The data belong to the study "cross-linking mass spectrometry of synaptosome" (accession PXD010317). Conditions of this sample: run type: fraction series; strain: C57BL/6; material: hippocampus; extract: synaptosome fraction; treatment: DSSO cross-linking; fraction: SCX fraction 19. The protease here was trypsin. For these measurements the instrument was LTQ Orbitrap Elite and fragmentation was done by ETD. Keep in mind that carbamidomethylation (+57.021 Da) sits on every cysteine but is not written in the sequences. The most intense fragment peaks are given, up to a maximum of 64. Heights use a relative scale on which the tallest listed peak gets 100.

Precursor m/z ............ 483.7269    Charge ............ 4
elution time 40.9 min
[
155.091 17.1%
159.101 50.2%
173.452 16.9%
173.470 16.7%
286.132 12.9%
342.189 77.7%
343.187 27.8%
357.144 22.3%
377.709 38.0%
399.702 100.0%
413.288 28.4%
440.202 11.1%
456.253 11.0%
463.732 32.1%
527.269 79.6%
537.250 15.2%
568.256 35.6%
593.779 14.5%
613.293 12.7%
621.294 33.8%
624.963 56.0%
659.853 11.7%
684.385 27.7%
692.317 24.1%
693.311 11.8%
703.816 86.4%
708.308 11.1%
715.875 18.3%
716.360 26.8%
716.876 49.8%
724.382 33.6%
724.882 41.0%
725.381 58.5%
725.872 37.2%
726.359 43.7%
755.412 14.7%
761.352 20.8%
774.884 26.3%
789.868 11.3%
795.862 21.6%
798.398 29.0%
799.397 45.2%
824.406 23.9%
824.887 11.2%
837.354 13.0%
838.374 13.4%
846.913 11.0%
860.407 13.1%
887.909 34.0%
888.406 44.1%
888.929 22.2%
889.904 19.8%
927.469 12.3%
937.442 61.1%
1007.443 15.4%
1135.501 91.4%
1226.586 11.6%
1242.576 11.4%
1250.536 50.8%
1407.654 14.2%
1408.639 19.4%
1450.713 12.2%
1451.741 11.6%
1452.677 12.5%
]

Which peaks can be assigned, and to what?
399.702 -> z7++ | 1135.501 -> c10+ | 703.816 -> c12++ | 527.269 -> z5+ | 342.189 -> z6++ | 1250.536 -> c11+ | 159.101 -> z1+ | 888.406 -> c16++ isotope | 568.256 -> c10++ | 887.909 -> c16++ | 621.294 -> z11++ | 463.732 -> z8++ | 798.398 -> z7+ | 343.187 -> z3+ | 692.317 -> c6+ | 795.862 -> c14++ | 889.904 -> z16++ | 155.091 -> c1+ | 1007.443 -> c9+ | 537.250 -> z9++ | 860.407 -> c8+ | 286.132 -> c2+ | 927.469 -> z8+H+ | 456.253 -> y4+

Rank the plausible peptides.
HMDPPPAPM(ox)QDRSPSPR
Confidence: 0.99

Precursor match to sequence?
Calculated m/z 483.7267 implies an error of +0.4 ppm.

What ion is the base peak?
The m/z 399.702 peak is z7++, meaning the last 7 residues (DRSPSPR), charge 2+.